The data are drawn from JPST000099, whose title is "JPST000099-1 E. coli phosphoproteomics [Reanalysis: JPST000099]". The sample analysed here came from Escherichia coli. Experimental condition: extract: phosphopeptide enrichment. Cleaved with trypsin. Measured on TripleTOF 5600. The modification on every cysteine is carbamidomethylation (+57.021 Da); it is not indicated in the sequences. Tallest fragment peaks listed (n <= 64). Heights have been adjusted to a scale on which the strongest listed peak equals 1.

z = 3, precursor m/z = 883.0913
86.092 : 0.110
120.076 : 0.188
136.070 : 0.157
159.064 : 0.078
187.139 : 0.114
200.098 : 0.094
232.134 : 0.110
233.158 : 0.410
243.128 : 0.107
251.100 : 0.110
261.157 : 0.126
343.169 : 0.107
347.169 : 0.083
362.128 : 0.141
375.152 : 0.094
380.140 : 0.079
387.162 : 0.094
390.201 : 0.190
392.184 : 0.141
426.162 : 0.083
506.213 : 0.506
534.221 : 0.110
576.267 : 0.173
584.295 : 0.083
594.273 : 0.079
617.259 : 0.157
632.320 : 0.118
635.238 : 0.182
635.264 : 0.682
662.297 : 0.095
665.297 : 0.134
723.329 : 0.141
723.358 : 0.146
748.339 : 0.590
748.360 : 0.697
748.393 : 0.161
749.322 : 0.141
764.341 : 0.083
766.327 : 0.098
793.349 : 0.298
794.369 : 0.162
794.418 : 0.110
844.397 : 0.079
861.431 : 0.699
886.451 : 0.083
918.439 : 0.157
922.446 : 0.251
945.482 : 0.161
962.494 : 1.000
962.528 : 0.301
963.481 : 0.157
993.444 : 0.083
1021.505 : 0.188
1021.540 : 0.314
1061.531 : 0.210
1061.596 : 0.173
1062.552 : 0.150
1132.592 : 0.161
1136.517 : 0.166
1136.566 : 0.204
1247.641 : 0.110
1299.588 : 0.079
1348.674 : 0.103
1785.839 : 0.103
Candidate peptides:
1. FIEADFAQVDYTDAVTILENCGR, 0.99
Modifications: only the fixed ones | Molecular formula: C116H175N29O40S | Calculated mass: 2646.2272 Da | Bond coverage: 15 of 22 | Source protein: Asparagine--tRNA ligase (asnS, P0A8M0) | Location: 303-325
Fragment annotation: y4 at 506.213 | y5 at 635.264 | y6 at 748.339 | y7 at 861.431 | y9 at 1061.531 | y10 at 1132.592 | y12 at 1348.674 | b2 at 261.157 | b3 at 390.201 | b5 at 576.267 | b6 at 723.329 | b7 at 794.369 | b8 at 922.446 | b9 at 1021.505 | b10 at 1136.517 | b11 at 1299.588 | y3-NH3 at 375.152 | y7-NH3 at 844.397 | y16-H2O 2+ at 918.439 | FAQ internal at 347.169